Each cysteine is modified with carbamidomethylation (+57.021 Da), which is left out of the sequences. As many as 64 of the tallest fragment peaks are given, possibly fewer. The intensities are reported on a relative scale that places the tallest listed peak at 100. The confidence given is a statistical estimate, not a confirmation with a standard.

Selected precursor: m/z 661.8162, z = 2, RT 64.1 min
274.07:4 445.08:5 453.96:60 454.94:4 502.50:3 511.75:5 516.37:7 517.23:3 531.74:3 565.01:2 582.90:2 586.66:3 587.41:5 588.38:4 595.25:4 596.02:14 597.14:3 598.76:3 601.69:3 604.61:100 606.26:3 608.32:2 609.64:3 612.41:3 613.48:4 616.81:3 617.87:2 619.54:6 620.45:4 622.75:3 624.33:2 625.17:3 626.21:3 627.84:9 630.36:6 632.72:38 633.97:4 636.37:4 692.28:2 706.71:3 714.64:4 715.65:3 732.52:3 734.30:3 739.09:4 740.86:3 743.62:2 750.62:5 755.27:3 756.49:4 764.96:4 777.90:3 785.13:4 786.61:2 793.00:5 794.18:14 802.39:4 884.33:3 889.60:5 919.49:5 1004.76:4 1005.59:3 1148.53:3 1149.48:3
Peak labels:
m/z 516.37: y4
m/z 453.96: y7++ +SFR
m/z 604.61: y9++ +WD
m/z 1148.53: b9
m/z 802.39: y6-NH3
m/z 274.07: a2
m/z 517.23: y4 13C
m/z 1149.48: b9 13C
First choice: DWDSFRNVQR
Chance of being right: 0.98
Calculated monoisotopic mass: 1321.6163 Da
Protein's organism: Schizosaccharomyces pombe

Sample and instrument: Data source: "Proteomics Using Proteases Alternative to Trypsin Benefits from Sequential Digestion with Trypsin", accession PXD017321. Species of origin: Schizosaccharomyces pombe OY26. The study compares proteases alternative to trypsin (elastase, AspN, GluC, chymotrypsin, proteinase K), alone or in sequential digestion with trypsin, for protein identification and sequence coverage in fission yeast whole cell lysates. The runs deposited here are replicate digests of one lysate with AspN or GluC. The sample: strain: oy26; material: whole cell lysate; extract: in-gel digest with AspN. Digested with Asp-N. Spectra were acquired by CID fragmentation; the instrument was LTQ Orbitrap Elite. Fragment tolerance: 0.5 m/z.